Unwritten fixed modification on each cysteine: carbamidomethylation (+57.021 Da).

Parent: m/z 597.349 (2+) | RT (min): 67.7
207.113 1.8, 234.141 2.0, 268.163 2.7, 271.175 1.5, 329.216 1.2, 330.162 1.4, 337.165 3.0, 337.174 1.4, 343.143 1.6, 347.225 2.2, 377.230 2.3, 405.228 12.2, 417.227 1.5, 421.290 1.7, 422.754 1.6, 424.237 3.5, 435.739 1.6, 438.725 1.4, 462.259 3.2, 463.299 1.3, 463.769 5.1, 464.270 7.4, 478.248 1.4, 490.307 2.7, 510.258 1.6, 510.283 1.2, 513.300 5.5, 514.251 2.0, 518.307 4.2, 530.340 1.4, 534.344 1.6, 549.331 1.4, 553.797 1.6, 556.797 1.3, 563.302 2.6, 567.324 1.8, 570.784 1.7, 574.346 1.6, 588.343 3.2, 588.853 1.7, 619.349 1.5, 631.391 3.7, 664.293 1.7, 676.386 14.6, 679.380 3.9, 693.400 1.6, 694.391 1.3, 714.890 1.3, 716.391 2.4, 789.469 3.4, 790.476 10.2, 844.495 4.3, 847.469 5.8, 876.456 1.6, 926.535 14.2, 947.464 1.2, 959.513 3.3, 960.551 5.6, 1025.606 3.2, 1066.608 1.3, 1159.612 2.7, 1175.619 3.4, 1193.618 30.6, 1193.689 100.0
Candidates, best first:
1. PAVHIITDLSK (99%)
PTMs: none; Elemental formula: C54H92N14O16; Calculated monoisotopic mass: 1192.6816 Da; Backbone bonds with an ion: 8 of 10; From protein: Copper-binding protein MbnP-like domain-containing protein (SAMN05444388_102587, A0A1M5JL08); Residues: 209-219; Cleavage: one end was not made by the enzyme; Order taken from the database: P1-A2, S10-K11
Peaks accounted for:
234.14: y2
347.23: y3
462.26: y4
563.30: y5
676.39: y6
789.47: y7
926.54: y8
463.77: y8(2+)
1025.61: y9
513.30: y9(2+)
268.16: b3
405.23: b4
518.31: b5
631.39: b6
847.47: b8
424.24: b8(2+)
960.55: b9
329.22: y3-H2O
377.23: a4
588.34: p-H2O(2+)
1193.69: p
330.16: internal ITD
463.30: internal VHII

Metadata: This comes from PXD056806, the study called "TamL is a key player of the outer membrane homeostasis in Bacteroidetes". The analysed material came from Flavobacterium johnsoniae. Sample conditions: medium: CYE medium. The protease used was trypsin. Measurements were performed with timsTOF Pro as the instrument.